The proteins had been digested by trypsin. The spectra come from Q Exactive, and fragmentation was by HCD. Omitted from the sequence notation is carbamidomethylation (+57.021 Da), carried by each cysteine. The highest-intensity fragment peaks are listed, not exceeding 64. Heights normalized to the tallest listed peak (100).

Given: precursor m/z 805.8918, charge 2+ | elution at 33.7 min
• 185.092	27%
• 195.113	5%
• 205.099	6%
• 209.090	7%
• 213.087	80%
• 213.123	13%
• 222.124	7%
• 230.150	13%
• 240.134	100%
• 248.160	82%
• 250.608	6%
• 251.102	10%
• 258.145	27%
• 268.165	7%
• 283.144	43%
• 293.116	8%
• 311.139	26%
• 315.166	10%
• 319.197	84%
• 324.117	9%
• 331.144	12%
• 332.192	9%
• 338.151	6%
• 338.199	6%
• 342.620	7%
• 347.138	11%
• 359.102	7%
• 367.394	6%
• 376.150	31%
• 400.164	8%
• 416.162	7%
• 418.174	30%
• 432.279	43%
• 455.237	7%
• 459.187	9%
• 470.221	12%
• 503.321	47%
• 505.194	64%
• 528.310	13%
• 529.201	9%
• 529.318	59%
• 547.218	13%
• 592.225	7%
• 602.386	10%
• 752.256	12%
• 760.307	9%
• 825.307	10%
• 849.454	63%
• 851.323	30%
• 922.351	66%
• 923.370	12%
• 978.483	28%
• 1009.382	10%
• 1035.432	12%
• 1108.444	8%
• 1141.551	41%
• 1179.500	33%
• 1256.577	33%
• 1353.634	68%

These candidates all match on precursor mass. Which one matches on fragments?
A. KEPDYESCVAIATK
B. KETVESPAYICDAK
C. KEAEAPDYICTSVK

A. Ion matches (b and y): 16 for A, 2 for B and 2 for C.

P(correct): 99%
Explained peaks: 240.134: b2-H2O, 319.197: y3, 248.160: y2, 213.087: int(PD), 1353.634: y12, 505.194: b8^2, 849.454: y8, 503.321: y5, 432.279: y4, 1141.551: y10, 1256.577: y11, 1179.500: b10, 376.150: int(PDY), 418.174: int(SCVA), 978.483: y9, 258.145: b2, 185.092: int(PD-CO), 230.150: a2, 752.256: int(PDYESC), 331.144: int(CVA), 470.221: b4, 347.138: int(SCV), 602.386: y6, 1009.382: b8, 1108.444: b9, 592.225: int(PDYES)